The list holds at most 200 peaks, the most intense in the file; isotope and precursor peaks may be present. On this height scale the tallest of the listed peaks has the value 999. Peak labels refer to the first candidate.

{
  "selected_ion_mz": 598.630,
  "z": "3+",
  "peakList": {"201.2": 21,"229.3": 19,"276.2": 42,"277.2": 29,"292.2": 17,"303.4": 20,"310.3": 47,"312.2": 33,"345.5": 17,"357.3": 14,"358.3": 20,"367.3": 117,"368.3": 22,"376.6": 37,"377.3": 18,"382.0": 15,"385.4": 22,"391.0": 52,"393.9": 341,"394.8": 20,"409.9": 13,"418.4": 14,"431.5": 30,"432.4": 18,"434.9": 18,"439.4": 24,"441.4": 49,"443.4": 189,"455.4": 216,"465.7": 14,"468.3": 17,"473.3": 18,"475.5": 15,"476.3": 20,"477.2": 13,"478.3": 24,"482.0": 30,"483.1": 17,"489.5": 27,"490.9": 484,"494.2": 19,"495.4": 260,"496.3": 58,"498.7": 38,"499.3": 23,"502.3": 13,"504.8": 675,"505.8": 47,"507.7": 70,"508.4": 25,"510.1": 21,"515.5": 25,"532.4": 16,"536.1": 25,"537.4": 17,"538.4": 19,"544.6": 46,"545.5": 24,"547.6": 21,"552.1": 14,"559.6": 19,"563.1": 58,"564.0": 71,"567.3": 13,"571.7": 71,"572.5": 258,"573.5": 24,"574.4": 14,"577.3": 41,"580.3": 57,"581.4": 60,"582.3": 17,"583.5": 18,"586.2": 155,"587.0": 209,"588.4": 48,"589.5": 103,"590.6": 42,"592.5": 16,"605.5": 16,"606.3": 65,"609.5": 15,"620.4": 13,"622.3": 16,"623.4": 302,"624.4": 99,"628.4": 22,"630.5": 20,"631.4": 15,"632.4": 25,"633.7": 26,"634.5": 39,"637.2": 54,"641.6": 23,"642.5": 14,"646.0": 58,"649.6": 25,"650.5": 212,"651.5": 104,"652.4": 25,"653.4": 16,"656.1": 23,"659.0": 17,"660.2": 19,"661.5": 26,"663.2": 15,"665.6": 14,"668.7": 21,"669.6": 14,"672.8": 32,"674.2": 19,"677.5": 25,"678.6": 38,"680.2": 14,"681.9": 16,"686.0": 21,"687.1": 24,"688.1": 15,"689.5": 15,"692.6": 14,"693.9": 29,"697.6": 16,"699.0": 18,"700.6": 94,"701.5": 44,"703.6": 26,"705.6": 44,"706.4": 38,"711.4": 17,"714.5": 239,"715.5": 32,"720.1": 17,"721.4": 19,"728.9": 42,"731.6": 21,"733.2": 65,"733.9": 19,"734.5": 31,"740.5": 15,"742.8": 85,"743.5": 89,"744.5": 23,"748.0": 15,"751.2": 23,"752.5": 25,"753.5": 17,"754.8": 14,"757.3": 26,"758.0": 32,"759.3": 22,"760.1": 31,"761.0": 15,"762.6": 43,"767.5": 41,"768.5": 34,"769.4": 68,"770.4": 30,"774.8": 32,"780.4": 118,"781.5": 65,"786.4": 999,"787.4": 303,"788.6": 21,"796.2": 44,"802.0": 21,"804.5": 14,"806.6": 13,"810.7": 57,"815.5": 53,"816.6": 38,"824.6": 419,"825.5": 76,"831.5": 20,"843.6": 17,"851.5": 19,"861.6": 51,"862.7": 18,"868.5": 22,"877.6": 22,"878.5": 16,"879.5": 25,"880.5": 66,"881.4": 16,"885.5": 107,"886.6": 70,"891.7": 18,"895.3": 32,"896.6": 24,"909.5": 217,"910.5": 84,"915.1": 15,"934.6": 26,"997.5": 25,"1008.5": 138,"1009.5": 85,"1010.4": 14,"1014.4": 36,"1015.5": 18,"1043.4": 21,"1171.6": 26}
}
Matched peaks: 276.2 (b2) | 310.3 (y2) | 367.3 (y3) | 368.3 (y3 isotope) | 393.9 (y6 2+) | 443.4 (y7 2+) | 455.4 (b7 2+) | 495.4 (y4) | 496.3 (y4 isotope) | 504.8 (b8 2+) | 572.5 (y9 2+) | 586.2 (b9 2+) | 623.4 (y5) | 624.4 (y5 isotope) | 650.5 (b10 2+) | 714.5 (b11 2+) | 742.8 (b12 2+) | 780.4 (b6) | 781.5 (b6 isotope) | 786.4 (y6) | 787.4 (y6 isotope) | 824.6 (b13 2+) | 885.5 (y7) | 886.6 (y7 isotope) | 909.5 (b7) | 910.5 (b7 isotope) | 1008.5 (b8) | 1009.5 (b8 isotope) | 1171.6 (b9)
Matches:
- FKDIFEEVYQQGYK, probability 99%
Formula: C85H120N18O25; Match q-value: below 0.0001; Precursor neutral mass: 1792.868 Da

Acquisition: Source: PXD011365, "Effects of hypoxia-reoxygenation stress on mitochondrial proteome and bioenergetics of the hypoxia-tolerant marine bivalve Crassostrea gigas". Source species: Magallana gigas. Experimental condition: material: gill mitochondria; extract: phosphoprotein-enriched mitochondrial proteins. Digestion protease: trypsin. Expect fragment mass errors of up to 0.5 m/z.